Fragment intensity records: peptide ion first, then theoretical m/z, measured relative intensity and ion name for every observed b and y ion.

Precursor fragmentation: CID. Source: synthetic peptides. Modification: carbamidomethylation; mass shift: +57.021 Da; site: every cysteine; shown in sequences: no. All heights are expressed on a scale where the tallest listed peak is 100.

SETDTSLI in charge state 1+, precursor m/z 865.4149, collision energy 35
318.130 2 b3+
433.157 5 b4+
534.204 11 b5+
621.236 20 b6+
649.340 6 y6+
734.320 100 b7+

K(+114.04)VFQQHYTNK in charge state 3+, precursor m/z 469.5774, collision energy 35
147.113 2 y1+
261.156 2 y2+
309.174 2 b4++
331.666 7 y5++
342.214 14 b2+
362.203 7 y3+
395.696 1 y6++
441.733 11 b6++
459.725 3 y7++
489.282 5 b3+
523.264 4 b7++
525.267 29 y4+
533.259 100 y8++
573.788 7 b8++
582.793 32 y9++
617.341 5 b4+
630.810 11 b9++
662.326 9 y5+
745.399 3 b5+
790.384 4 y6+

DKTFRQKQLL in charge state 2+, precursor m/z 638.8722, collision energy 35
244.129 4 b2+
245.186 2 y2+
345.177 2 b3+
373.245 3 y3+
393.253 1 y6++
452.754 6 b7++
466.787 2 y7++
492.245 3 b4+
501.340 7 y4+
516.783 60 b8++
573.325 100 b9++
581.359 90 y9++
629.398 65 y5+
648.346 3 b5+
776.405 6 b6+
785.499 5 y6+
904.500 31 b7+
932.568 12 y7+
1032.558 6 b8+
1033.615 16 y8+

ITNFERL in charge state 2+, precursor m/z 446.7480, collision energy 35
215.139 28 b2+
288.203 2 y2+
329.182 6 b3+
339.682 4 y5++
381.201 5 b6++
417.246 6 y3+
476.250 2 b4+
564.314 11 y4+
678.357 100 y5+
761.394 2 b6+

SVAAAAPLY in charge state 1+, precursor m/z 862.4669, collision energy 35
295.165 2 y2+
392.218 94 y3+
400.219 7 b5+
463.255 43 y4+
471.256 88 b6+
534.292 10 y5+
568.309 12 b7+
605.329 12 y6+
676.366 20 y7+
681.393 100 b8+
775.435 4 y8+

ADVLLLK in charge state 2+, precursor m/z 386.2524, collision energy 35
147.113 8 y1+
187.071 37 b2+
260.197 12 y2+
286.140 16 b3+
293.220 5 y5++
350.734 7 y6++
373.281 26 y3+
399.224 7 b4+
486.365 45 y4+
512.308 9 b5+
585.433 100 y5+
625.392 9 b6+
700.460 12 y6+

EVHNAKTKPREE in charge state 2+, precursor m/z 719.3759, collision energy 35
366.177 15 b3+
433.204 4 y3+
444.251 5 y7++
454.751 5 b8++
480.220 13 b4+
530.257 83 y4+
536.791 1 y9++
551.257 21 b5+
581.328 8 b10++
605.320 100 y10++
645.849 39 b11++
654.855 85 y11++
658.352 28 y5+
679.352 12 b6+
759.400 73 y6+
780.400 10 b7+
887.495 40 y7+
908.495 19 b8+
958.532 43 y8+
1005.548 1 b9+
1072.575 30 y9+
1161.649 1 b10+

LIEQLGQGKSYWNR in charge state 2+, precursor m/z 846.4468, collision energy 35
289.162 4 y2+
356.218 5 b3+
475.241 16 y3+
484.277 13 b4+
548.270 3 y9++
597.361 9 b5+
604.812 12 y10++
609.330 6 b11++
638.305 19 y4+
654.382 4 b6+
668.841 11 y11++
702.370 2 b12++
725.337 72 y5+
733.363 61 y12++
759.391 3 b13++
782.441 23 b7+
789.905 14 y13++
839.462 2 b8+
853.432 3 y6+
910.453 57 y7+
967.557 8 b9+
1038.512 19 y8+
1054.589 4 b10+
1095.533 100 y9+
1208.617 21 y10+
1217.652 7 b11+
1336.676 6 y11+
1403.732 2 b12+
1465.718 8 y12+
1517.775 8 b13+

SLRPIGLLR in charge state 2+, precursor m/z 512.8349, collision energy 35
175.119 15 y1+
201.123 5 b2+
288.203 2 y2+
312.695 1 b6++
334.726 3 y6++
357.224 27 b3+
369.237 3 b7++
401.287 1 y3+
412.777 6 y7++
425.779 2 b8++
458.309 7 y4+
469.319 3 y8++
567.361 4 b5+
571.393 3 y5+
624.383 5 b6+
668.445 100 y6+
737.467 24 b7+
850.551 33 b8+

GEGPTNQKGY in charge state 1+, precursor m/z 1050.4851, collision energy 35
367.198 6 y3+
442.193 1 b5+
495.256 6 y4+
556.236 6 b6+
609.299 27 y5+
684.295 16 b7+
710.347 1 y6+
807.400 16 y7+
812.390 34 b8+
864.421 100 y8+
869.411 39 b9+

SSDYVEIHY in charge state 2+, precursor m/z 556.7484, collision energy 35
175.071 12 b2+
182.081 7 y1+
281.137 1 y4++
290.098 23 b3+
319.140 45 y2+
432.224 27 y3+
453.162 42 b4+
466.211 17 b8++
469.716 11 y7++
513.232 6 y8++
561.267 4 y4+
660.335 100 y5+
681.273 16 b6+
794.357 21 b7+
823.398 47 y6+
931.416 22 b8+
938.425 72 y7+
1025.457 1 y8+

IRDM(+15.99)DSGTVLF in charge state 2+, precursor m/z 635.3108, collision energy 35
270.192 3 b2+
279.170 32 y2+
378.239 3 y3+
446.695 2 b8++
479.286 2 y4+
496.229 67 b9++
532.255 2 b4+
536.308 4 y5+
552.771 100 b10++
623.340 2 y6+
647.282 4 b5+
734.314 2 b6+
791.335 2 b7+
892.383 9 b8+
991.451 80 b9+
1000.429 3 y9+
1104.535 10 b10+

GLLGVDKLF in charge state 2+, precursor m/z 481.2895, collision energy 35
166.086 36 y1+
171.113 9 b2+
279.170 6 y2+
284.197 17 b3+
341.218 8 b4+
342.208 2 b7++
396.237 70 y7++
398.750 8 b8++
407.265 3 y3+
440.287 24 b5+
522.292 33 y4+
555.314 3 b6+
621.361 15 y5+
678.382 63 y6+
683.409 13 b7+
791.466 19 y7+
796.493 100 b8+

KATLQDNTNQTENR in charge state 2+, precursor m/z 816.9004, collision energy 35
289.162 14 y2+
301.187 2 b3+
386.203 2 b7++
414.271 6 b4+
418.204 9 y3+
519.252 27 y4+
542.330 5 b5+
610.269 3 y10++
647.311 12 y5+
657.357 52 b6+
666.811 3 y11++
717.334 5 y12++
752.853 7 y13++
761.354 26 y6+
771.400 7 b7+
862.401 21 y7+
872.447 6 b8+
976.444 100 y8+
986.490 8 b9+
1091.471 70 y9+
1114.549 11 b10+
1215.596 5 b11+
1219.530 43 y10+
1332.614 19 y11+
1344.639 18 b12+
1433.661 19 y12+
1458.682 6 b13+
1504.699 15 y13+